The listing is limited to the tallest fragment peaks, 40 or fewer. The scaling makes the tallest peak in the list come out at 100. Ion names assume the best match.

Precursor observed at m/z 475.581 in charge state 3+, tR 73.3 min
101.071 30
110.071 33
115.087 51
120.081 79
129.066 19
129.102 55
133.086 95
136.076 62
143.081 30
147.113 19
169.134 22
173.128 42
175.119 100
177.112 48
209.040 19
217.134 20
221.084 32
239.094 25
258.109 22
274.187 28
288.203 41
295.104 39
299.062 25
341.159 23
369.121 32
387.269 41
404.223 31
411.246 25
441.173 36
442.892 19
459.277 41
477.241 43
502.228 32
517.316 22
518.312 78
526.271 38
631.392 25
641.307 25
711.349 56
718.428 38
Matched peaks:
| m/z | ion |
|---|---|
| 175.12 | y1 +R |
| 411.25 | y3 +VH |
| 526.27 | y4 +D |
| 711.35 | y6 +GQ |
| 169.13 | a2 |
| 502.23 | internal PFEQ |
| 101.07 | immonium Q |
| 110.07 | immonium H |
| 120.08 | immonium F |
ID: VPFEQIGQDVHR
Match probability: 90%
Mods: none; Formula: C63H97N19O19; Calculated monoisotopic mass: 1423.7208 Da; Backbone bonds with an ion: 4 of 11; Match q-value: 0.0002

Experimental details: The protease used was trypsin. For these measurements the instrument was Q Exactive HF and fragmentation was done by HCD.